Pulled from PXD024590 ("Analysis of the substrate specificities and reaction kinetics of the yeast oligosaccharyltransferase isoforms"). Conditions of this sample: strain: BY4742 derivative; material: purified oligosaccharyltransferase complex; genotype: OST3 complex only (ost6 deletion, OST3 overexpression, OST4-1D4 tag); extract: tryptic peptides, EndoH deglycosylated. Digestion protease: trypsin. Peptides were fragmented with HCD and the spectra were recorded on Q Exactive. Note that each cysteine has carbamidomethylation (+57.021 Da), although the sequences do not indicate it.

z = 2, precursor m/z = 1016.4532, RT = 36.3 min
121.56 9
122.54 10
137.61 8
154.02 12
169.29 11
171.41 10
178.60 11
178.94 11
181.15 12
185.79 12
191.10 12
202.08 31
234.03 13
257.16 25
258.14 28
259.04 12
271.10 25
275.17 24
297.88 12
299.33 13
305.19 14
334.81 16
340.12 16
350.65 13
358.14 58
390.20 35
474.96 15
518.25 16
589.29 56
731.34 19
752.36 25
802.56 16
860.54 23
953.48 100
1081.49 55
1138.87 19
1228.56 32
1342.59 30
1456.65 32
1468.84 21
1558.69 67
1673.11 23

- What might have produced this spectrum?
  SNSSVTNNFSNQYAQDQK [secure]

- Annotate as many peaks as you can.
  {"358.14": "b4-H2O", "589.29": "y5", "1081.49": "y9", "390.20": "y3", "1228.56": "y10", "1456.65": "y12", "202.08": "b2", "1342.59": "y11", "258.14": "y2-NH3", "257.16": "y2-H2O", "271.10": "b3-H2O", "752.36": "y6", "275.17": "y2", "518.25": "y4"}

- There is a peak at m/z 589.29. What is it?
  The peak at m/z 589.29 belongs to y5, i.e. the last 5 residues (AQDQK), charge 1+.

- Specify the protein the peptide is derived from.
  Suppressor protein MPT5 (MPT5, P39016), residues 672 to 689.